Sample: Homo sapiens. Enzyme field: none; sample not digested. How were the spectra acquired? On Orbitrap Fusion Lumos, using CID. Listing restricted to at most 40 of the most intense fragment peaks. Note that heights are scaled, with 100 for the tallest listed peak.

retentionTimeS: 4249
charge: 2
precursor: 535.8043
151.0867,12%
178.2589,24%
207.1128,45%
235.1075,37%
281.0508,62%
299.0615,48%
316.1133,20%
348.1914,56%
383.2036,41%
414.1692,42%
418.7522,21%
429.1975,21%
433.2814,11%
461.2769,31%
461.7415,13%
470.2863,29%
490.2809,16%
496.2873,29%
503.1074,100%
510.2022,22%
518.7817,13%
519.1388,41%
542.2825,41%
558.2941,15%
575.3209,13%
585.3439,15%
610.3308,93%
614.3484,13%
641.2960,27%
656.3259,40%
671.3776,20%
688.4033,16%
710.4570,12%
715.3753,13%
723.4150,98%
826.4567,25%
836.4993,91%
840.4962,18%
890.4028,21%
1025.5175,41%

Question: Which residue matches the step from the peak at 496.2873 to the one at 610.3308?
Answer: The interval measures 114.0435 and matches asparagine (N), residue mass 114.0429.

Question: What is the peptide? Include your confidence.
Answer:
1) AYLLNLNHL: 99%

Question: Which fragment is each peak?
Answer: 207.1128 [a2], 235.1075 [b2], 348.1914 [b3], 383.2036 [y3], 418.7522 [y7++], 433.2814 [a4], 461.2769 [b4], 461.7415 [b8-NH3++], 496.2873 [y4], 558.2941 [b5-NH3], 575.3209 [b5], 610.3308 [y5], 671.3776 [b6-NH3], 688.4033 [b6], 723.4150 [y6], 836.4993 [y7]

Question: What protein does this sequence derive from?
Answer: Translocating chain-associated membrane protein 1 (TRAM1, Q15629), residues 210 to 218.

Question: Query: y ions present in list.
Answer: y3, y4, y5, y6 and y7.

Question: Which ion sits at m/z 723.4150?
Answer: m/z 723.4150 is due to y6, that is, the last 6 residues (LNLNHL), charge 1+.